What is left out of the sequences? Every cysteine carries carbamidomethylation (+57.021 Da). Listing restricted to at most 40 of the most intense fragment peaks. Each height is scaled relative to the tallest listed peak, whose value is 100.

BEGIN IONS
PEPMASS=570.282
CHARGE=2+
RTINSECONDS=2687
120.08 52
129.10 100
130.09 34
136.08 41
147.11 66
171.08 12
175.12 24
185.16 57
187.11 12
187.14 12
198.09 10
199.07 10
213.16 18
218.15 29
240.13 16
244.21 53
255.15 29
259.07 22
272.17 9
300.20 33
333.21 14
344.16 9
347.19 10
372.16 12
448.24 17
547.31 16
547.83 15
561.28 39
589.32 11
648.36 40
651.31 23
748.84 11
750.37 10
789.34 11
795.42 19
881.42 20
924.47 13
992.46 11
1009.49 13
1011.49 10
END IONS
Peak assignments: 120.08 (imm. F), 129.10 (y1-18), 130.09 (y1-17), 147.11 (y1), 198.09 (b2-18), 199.07 (b2-17), 333.21 (y3), 448.24 (y4), 547.31 (y5), 561.28 (p-18^2), 648.36 (y6), 789.34 (b7-18), 795.42 (y7), 924.47 (y8), 1011.49 (y9)
Match: QSEFTVDSVK [99%]
Formula: C49H78N12O19; Calculated mass: 1138.5506 Da; Intensity explained: 47%; Measured neutral mass: 1138.549 Da; Order taken from the database: S8-V9

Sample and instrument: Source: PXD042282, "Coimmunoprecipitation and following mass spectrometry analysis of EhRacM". Sample from Entamoeba histolytica HM-1:IMSS. Experimental condition: strain: HM-1:IMSS; material: trophozoites; genotype: HA-EhRacM overexpression; treatment: DSP crosslinking; medium: BIS medium; extract: anti-HA co-immunoprecipitation eluate. For digestion, trypsin was used. Instrument: Orbitrap Fusion Lumos.